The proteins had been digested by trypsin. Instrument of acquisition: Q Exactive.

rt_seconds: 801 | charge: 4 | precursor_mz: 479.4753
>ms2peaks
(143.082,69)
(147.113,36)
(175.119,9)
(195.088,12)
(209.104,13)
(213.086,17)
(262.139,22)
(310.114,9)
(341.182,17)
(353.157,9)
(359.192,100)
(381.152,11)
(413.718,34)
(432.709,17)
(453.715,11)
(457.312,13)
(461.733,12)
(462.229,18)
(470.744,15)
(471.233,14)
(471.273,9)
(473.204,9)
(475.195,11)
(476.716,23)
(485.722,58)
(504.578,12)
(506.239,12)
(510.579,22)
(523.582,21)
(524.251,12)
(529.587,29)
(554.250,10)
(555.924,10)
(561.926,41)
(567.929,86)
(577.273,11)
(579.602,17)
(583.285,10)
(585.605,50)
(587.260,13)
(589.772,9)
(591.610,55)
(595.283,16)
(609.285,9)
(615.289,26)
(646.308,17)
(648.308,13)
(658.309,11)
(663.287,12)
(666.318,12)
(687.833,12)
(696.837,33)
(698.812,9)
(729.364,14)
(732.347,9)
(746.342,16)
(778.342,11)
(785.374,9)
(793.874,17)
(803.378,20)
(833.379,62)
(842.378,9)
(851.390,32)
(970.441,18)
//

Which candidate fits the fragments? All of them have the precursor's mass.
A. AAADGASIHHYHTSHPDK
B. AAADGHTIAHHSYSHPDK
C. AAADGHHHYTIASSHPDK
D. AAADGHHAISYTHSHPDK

The answer is AAADGHTIAHHSYSHPDK, option B. Matches (b and y ions) = 12 for A, 20 for B, 13 for C and 13 for D.

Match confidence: 99%
Peaks accounted for:
y1	147.113
y2	262.139
y3	359.192
y5	583.285
y6	746.342
y7	833.379
y8	970.441
y8(2+)	485.722
y9(2+)	554.250
y10(2+)	589.772
y11(2+)	646.308
y12(2+)	696.837
y13(3+)	510.579
y14(2+)	793.874
y14(3+)	529.587
y15(2+)	851.390
y15(3+)	567.929
y16(3+)	591.610
y17(3+)	615.289
b2	143.082
y3-18	341.182
y8-18(2+)	476.716
y12-18(2+)	687.833
y14-17(2+)	785.374
y15-18(2+)	842.378
int(GH)	195.088
int(AH)	209.104
int(PD)	213.086
int(DGH)	310.114
int(ADGH)	381.152
int(HSYS)	475.195